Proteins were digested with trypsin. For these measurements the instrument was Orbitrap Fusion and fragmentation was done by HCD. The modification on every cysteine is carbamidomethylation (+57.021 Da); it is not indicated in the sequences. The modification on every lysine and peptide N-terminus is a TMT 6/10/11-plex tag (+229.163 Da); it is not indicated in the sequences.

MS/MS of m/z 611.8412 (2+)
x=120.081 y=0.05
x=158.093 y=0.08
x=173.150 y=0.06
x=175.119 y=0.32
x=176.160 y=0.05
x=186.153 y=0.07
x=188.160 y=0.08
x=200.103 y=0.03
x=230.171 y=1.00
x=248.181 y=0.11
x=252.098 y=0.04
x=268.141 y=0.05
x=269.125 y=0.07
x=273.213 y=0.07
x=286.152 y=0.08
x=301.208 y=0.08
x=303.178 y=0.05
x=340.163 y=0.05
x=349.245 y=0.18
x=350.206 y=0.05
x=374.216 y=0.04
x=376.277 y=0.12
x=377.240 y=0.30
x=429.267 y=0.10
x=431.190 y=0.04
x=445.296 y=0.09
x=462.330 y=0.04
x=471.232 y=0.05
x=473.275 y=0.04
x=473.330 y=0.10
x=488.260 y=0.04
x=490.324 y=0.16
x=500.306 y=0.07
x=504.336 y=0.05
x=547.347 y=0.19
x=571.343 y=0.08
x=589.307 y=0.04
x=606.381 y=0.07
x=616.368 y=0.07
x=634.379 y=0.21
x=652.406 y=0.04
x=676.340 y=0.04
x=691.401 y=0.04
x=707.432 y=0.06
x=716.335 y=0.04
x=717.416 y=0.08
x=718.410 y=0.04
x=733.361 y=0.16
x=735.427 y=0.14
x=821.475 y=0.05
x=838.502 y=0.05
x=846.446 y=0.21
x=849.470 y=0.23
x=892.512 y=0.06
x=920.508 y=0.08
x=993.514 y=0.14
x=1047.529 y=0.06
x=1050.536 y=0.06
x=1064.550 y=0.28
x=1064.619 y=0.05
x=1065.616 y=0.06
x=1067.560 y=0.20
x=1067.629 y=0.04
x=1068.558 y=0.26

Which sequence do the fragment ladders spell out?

Precursor (2+) at m/z 611.8412: neutral mass 1221.668 Da.

The y series is read from the C-terminus and starts from water plus a proton (19.018):
y1 175.119: +156.101 = R
y2 303.178: +128.059 = Q
y3 374.216: +71.038 = A
y4 488.260: +114.044 = N
y5 589.307: +101.047 = T
y6 676.340: +87.033 = S
y7 733.361: +57.021 = G
y8 846.446: +113.085 = L/I
The gap from the last y ion to the whole peptide (MH+) is 376.23, which corresponds to F with the terminal +229.16

b series, N-terminal residue first, counted from a proton (1.007):
b1 377.240: +376.233 = F with the terminal +229.16
b2 490.324: +113.084 = L/I
b3 547.347: +57.023 = G
b4 634.379: +87.032 = S
b5 735.427: +101.048 = T
b6 849.470: +114.043 = N
b7 920.508: +71.038 = A
Taking water and the last b ion from MH+ leaves 284.16 = maybe Q + R; order not shown

Assigned peptide FLGSTNAQR, theoretical mass 1221.667 Da. The masses do not tell L from I, so that choice is not read from the ladders.

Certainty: 0.99
Annotation: 175.119 -> y1+, 303.178 -> y2+, 374.216 -> y3+, 488.260 -> y4+, 589.307 -> y5+, 676.340 -> y6+, 733.361 -> y7+, 846.446 -> y8+, 377.240 -> b1+, 490.324 -> b2+, 547.347 -> b3+, 634.379 -> b4+, 735.427 -> b5+, 849.470 -> b6+, 920.508 -> b7+, 158.093 -> y1-NH3+, 286.152 -> y2-NH3+, 471.232 -> y4-NH3+, 716.335 -> y7-NH3+, 616.368 -> b4-H2O+, 717.416 -> b5-H2O+, 349.245 -> a1+, 462.330 -> a2+, 606.381 -> a4+, 707.432 -> a5+, 821.475 -> a6+, 892.512 -> a7+, 200.103 -> internal AQ, 120.081 -> immonium F, 230.171 -> cleaved tag